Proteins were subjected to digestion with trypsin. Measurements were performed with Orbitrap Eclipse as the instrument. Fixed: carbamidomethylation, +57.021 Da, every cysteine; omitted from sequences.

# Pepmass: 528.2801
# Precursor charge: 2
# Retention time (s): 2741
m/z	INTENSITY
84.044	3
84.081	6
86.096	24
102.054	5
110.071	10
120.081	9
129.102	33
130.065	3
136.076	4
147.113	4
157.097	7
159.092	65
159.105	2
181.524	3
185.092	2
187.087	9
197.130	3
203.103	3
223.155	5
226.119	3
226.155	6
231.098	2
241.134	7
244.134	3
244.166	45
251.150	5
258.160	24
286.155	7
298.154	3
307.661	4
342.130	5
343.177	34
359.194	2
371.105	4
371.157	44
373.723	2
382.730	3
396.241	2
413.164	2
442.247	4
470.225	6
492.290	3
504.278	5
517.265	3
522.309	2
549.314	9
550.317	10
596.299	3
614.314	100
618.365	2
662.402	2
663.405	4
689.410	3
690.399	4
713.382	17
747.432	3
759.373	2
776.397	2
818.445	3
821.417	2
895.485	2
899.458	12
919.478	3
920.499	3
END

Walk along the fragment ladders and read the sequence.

The 2+ precursor at m/z 528.2801 corresponds to a neutral mass of 1054.546 Da.

Here is the y series, read from the C-terminus and starting from water plus a proton (19.018):
y1 147.113: +128.095 = K
y2 244.166: +97.053 = P
y3 359.194: +115.028 = D
y5 517.265: +158.071 = possibly A + S, or G + T (order not shown)
y6 614.314: +97.049 = P
y7 713.382: +99.068 = V
y8 899.458: +186.076 = W
Interval from the last y ion to the full peptide (MH+): 156.09 = possibly R, or G + V (order not shown)

The b series is read from the N-terminus and starts from a proton (1.007):
b? 157.097: +156.090 = possibly R, or G + V (order not shown)
b? 343.177: +186.080 = W
b? 442.247: +99.070 = V

These singly charged ions give only part of the sequence: (156.090 Da)WVP(158.071 Da)DPK.

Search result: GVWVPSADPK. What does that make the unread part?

GV accounts for the 156.090 gap (calc. 156.090).
SA accounts for the 158.071 gap (calc. 158.069).
Peptide mass: 1054.545 Da (calculated).

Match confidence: 99%
Fragment ions: 147.113 -> y1, 244.166 -> y2, 359.194 -> y3, 517.265 -> y5, 614.314 -> y6, 307.661 -> y6++, 713.382 -> y7, 899.458 -> y8, 157.097 -> b2, 343.177 -> b3, 442.247 -> b4, 226.155 -> y2-H2O, 596.299 -> y6-H2O, 129.102 -> a2, 185.092 -> int PS, 197.130 -> int VP, 258.160 -> int VW-CO, 286.155 -> int VW, 371.157 -> int PSAD, 84.081 -> imm K-NH3, 159.092 -> imm W